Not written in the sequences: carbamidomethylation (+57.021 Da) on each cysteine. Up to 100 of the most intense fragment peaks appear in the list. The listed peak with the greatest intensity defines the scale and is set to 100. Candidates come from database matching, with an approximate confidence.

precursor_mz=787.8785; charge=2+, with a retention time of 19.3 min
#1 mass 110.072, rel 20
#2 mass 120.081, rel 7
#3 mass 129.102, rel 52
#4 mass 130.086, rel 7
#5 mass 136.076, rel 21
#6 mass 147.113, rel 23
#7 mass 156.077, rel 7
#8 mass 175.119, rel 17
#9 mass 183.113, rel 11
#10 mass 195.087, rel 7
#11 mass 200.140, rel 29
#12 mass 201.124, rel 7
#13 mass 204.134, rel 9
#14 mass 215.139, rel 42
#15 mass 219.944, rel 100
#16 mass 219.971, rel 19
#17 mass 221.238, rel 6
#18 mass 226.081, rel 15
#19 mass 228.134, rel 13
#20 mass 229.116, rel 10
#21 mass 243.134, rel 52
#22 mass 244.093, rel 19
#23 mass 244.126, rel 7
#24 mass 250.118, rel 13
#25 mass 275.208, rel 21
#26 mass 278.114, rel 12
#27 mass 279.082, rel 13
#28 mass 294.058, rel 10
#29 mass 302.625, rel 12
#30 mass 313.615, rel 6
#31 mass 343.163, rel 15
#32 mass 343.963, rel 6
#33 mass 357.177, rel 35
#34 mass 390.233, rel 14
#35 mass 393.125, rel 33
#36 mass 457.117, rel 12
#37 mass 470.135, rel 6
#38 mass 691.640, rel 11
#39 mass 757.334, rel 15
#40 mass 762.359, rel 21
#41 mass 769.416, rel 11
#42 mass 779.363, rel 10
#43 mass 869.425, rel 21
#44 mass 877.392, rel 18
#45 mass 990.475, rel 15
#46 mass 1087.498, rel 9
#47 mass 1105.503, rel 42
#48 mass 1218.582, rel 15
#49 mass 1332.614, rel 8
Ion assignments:
  147.113 y1+ +K
  275.208 y2+ +K
  390.233 y3+ +D
  762.359 y6+ +NEE
  877.392 y7+ +D
  990.475 y8+ +L
  1105.503 y9+ +D
  1218.582 y10+ +I
  1332.614 y11+ +N
  243.134 b2+ +IE
  357.177 b3+ +N
  129.102 y1-H2O+
  130.086 y1-NH3+
  1087.498 y9-H2O+
  215.139 a2+
  779.363 precursor-NH3++
  343.163 int. NID
Sequences that fit:
1. IENIDLDNEEDKK (99%)
Elemental formula: C65H107N17O28
Monoisotopic mass: 1573.7471 Da
Mass error: -3.0 ppm
Bond coverage: 9 of 12
Protein: Elongation factor 1-beta (PF3D7_0913200, Q8I320)
Position in protein: 223-235
Species: Plasmodium falciparum

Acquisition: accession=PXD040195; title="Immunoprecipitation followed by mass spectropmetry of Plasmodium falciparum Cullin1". Species of origin: Plasmodium falciparum 3D7. The sample: material: parasite lysate (asexual erythrocytic stages); genotype: PfCullin-1 GFP knock-in; treatment: GFP-Trap immunoprecipitation; time: asynchronous culture; medium: RPMI 1640-albumax with human erythrocytes; extract: GFP-Trap eluate, in-gel tryptic digest. For digestion, trypsin was used. Spectra were acquired by HCD fragmentation; the instrument was Q Exactive HF.